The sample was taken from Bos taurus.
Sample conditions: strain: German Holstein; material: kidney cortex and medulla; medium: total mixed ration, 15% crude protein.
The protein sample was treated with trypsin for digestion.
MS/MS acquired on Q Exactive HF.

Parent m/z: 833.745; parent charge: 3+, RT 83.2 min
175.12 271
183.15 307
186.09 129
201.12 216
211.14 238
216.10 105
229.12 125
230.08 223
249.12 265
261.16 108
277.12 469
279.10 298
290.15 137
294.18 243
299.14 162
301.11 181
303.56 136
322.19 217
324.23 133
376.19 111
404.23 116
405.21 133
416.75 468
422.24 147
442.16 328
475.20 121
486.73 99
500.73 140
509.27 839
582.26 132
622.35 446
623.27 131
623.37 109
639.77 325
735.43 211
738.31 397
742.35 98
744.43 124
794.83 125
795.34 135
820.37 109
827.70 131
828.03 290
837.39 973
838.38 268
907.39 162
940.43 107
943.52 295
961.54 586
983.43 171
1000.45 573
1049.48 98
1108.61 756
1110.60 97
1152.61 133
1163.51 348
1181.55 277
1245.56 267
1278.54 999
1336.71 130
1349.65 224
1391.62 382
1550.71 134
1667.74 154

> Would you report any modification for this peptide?
Negative.

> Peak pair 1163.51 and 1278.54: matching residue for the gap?
It works out to 115.03, which fits aspartate (D) (residue mass 115.03).

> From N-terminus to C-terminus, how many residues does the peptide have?
21 residues.

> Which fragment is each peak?
- y2, 294.18
- y3, 422.24
- y4, 509.27
- y5, 622.35
- y6, 735.43
- y7(2+), 416.75
- y8, 961.54
- y9, 1108.61
- y11, 1336.71
- b2, 230.08
- b3, 301.11
- b7, 738.31
- b8, 837.39
- b9, 1000.45
- b9(2+), 500.73
- b10, 1163.51
- b10(2+), 582.26
- b11, 1278.54
- b11(2+), 639.77
- b12, 1391.62
- b14, 1667.74
- y3-H2O, 404.23
- y3-NH3, 405.21
- y8-H2O, 943.52
- b8-NH3, 820.37
- b9-NH3, 983.43
- internal PL-CO, 183.15
- internal NA, 186.09
- internal LS, 201.12
- internal PL, 211.14
- internal SQ, 216.10
- internal DL, 229.12
- internal FE-CO, 249.12
- internal LF, 261.16
- internal FE, 277.12
- internal YD, 279.10
- internal PLL, 324.23
- internal DLF, 376.19
- internal YYD, 442.16

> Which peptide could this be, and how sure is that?
  DNAATHQVYYDLFEPLLSQFK (confidence 0.99)

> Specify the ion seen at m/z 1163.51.
Ion b10 is the peak at m/z 1163.51: the first 10 residues (DNAATHQVYY), charge 1+.

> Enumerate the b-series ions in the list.
b2, b3, b7, b8, b9, b10, b11, b12 and b14.

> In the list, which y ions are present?
y2, y3, y4, y5, y6, y7, y8, y9 and y11.

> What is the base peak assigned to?
mz=1278.54; ion=b11; description=the first 11 residues (DNAATHQVYYD), charge 1+